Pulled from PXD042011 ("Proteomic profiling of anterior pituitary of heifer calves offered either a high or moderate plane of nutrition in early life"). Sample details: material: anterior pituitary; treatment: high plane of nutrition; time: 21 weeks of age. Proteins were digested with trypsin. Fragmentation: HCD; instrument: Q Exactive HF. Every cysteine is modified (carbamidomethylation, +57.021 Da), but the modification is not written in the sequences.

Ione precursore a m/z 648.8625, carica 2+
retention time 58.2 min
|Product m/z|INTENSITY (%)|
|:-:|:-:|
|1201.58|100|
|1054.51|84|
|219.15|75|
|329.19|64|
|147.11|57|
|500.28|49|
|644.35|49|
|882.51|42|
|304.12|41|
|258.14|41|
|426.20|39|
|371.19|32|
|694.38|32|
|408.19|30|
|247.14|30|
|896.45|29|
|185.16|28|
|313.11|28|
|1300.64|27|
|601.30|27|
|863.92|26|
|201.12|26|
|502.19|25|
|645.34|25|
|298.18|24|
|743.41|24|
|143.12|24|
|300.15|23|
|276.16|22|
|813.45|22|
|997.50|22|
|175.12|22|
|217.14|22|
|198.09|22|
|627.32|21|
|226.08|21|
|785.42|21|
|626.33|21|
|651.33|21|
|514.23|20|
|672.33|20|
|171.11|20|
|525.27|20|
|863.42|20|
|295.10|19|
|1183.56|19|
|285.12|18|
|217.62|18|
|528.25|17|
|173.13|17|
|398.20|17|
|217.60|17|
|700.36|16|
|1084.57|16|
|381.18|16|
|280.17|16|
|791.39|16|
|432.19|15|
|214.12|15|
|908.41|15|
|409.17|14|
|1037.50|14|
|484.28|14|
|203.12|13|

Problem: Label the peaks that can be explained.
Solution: 143.12: a(2), 147.11: y(1), 171.11: b(2), 258.14: y(2)-17, 300.15: b(3), 371.19: b(4), 484.28: b(5), 500.28: y(4), 700.36: y(6), 813.45: y(7)

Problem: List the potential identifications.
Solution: GLEALLAEPQQK
Probability correct: 99%
Could also be: none in contention
Probably mixed in: VNGELLDLDPGR (2+, m/z 649.34): 175.12: y(1), 214.12: b(2), 329.19: y(3), 672.33: y(6), 785.42: y(7), 1084.57: y(10)